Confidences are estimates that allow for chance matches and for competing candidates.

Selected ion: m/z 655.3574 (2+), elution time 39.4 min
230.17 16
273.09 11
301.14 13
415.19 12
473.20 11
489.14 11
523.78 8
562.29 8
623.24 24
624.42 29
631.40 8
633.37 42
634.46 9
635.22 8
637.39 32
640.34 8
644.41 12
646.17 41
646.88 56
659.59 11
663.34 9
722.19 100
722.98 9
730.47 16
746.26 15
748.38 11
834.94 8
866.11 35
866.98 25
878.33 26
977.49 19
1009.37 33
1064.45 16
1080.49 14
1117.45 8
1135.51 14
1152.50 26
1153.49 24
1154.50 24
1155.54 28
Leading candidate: [+229.1629]-ANFTTNVSAR (firm)
Formula: C53[13C]4H93N16[15N]O18
Monoisotopic mass: 1308.6989 Da
Error: +1.0 ppm
Bond coverage: 8 of 9
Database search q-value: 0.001
Cleavage: one end was not made by the enzyme
Order not fixed by the main ion series: T5-N6
Interpreted peaks: [(646.17, "parent-H2O(2+)"), (1009.37, "y9"), (878.33, "b6"), (977.49, "b7"), (1064.45, "b8"), (746.26, "b5-H2O"), (1135.51, "b9"), (301.14, "b1"), (415.19, "b2"), (273.09, "a1"), (748.38, "y7"), (663.34, "b4"), (562.29, "b3"), (1117.45, "b9-H2O")]

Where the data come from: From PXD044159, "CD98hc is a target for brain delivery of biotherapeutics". Origin (species): Homo sapiens. The digesting enzyme was trypsin. Fragmentation was carried out by CID, with Orbitrap Fusion as the instrument. Fragment m/z values are accurate only to about 0.5.